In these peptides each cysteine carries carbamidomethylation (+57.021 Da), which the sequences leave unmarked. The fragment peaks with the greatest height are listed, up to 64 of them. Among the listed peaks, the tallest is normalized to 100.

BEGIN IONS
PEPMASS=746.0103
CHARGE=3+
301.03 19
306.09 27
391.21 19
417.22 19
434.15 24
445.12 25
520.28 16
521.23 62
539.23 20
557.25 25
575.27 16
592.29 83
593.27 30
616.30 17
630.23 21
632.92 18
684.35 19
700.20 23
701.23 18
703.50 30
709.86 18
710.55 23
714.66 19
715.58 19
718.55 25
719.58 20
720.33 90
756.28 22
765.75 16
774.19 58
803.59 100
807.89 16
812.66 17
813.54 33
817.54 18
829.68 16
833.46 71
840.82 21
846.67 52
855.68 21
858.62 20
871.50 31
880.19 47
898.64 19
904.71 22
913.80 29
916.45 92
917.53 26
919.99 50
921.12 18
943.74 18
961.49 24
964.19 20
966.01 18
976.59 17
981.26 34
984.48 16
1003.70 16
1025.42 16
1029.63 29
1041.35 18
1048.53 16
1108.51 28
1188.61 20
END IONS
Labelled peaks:
306.09 y2
434.15 y3
521.23 y4
592.29 y5
720.33 y6
833.46 y7
961.49 y8
1048.53 y9
813.54 y14(2+)
981.26 y17(2+)
774.19 b6
984.48 b8
1041.35 b9
1188.61 b10
858.62 b15(2+)
966.01 b17(2+)
575.27 y5-NH3
756.28 b6-H2O
417.22 y3-NH3 or y7(2+)
593.27 y5+i
Leading candidate: DCFSTYPLGFSQLQASQMR
Probability correct: 99%
PTMs: only the fixed ones
Chemical formula: C97H146N26O31S2
Monoisotopic mass: 2235.0089 Da
Intensity explained: 38%
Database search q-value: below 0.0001
Residues the ladder does not order: D1-C2, F3-T5, P7-L8, M18-R19

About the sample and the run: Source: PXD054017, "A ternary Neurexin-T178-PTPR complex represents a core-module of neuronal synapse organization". The study covers Mus musculus and Rattus norvegicus. Proteolytic enzyme: trypsin. Low-resolution MS/MS; allow 0.5 m/z on fragment masses.